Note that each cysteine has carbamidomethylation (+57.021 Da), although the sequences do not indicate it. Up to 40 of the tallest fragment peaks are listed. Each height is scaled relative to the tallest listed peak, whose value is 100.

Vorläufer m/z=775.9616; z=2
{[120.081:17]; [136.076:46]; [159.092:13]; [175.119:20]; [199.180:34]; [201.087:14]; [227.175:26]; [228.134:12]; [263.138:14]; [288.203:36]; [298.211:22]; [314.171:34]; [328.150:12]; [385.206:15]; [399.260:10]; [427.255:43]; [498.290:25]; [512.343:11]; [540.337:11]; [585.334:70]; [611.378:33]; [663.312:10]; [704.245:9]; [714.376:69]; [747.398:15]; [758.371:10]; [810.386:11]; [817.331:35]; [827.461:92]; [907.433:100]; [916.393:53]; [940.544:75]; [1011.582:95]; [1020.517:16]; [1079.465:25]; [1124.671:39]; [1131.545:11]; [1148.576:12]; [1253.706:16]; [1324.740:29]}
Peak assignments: 175.119: y(1), 288.203: y(2), 585.334: y(5), 714.376: y(6), 827.461: y(7), 940.544: y(8), 1011.582: y(9), 1124.671: y(10), 1253.706: y(11), 1324.740: y(12), 227.175: b(2), 298.211: b(3), 427.255: b(4), 540.337: b(5), 611.378: b(6), 199.180: a(2), 399.260: a(4), 512.343: a(5), 201.087: int(AE), 314.171: int(LAE), 385.206: int(AELA)
Possible peptides:
#1 LLAELALLEPEALR, probability 99%
Mods: none
Elemental formula: C71H123N17O21
Calculated monoisotopic mass: 1549.9079 Da
Bond coverage: 10 of 13
Protein match: UDP-N-acetylhexosamine pyrophosphorylase-like protein 1 (UAP1L1, Q3KQV9)
Protein positions: 34-47
Measured neutral mass: 1549.909 Da
Probably mixed in: HNYECLVYVQLPFMEDLR [z=3] - 663.312: y(5), 704.245: b(5), 817.331: b(6), 907.433: y(7), 916.393: b(7), 1020.517: y(8), 1079.465: b(8), 1148.576: y(9)

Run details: The sample derives from Homo sapiens. Conditions of this sample: run type: fraction series; strain: Hep3B; material: cells; health: hepatocellular carcinoma; method: Q Exactive, data-dependent LC-MS/MS; fraction: fraction 13. Fragmentation method: HCD.